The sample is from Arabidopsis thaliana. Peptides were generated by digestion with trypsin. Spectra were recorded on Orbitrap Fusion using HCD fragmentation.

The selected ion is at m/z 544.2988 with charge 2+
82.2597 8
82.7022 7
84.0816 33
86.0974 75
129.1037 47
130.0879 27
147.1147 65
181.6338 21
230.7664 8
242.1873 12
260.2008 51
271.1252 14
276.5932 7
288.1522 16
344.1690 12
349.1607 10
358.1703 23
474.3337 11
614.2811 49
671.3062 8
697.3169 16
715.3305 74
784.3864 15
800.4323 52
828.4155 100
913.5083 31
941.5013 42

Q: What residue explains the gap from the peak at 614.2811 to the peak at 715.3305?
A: For a gap of 101.0494, the match is threonine (T), with residue mass 101.0477.

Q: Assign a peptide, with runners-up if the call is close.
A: MRPNDTILK (0.99)

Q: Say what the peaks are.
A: K-NH3 immonium = 84.0816 | L/I immonium = 86.0974 | y1-H2O = 129.1037 | y1-NH3 = 130.0879 | y1 = 147.1147 | y2 = 260.2008 | b2-NH3 = 271.1252 | b2 = 288.1522 | b6-H2O++ = 349.1607 | b6++ = 358.1703 | y4 = 474.3337 | b5 = 614.2811 | b6-H2O = 697.3169 | b6 = 715.3305 | b7 = 828.4155 | a8 = 913.5083 | b8 = 941.5013

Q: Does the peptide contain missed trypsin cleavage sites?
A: Count: 0.

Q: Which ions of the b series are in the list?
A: b2, b5, b6, b7 and b8.

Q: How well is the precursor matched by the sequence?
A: The mass error is -2.3 ppm, as the calculated m/z is 544.3001.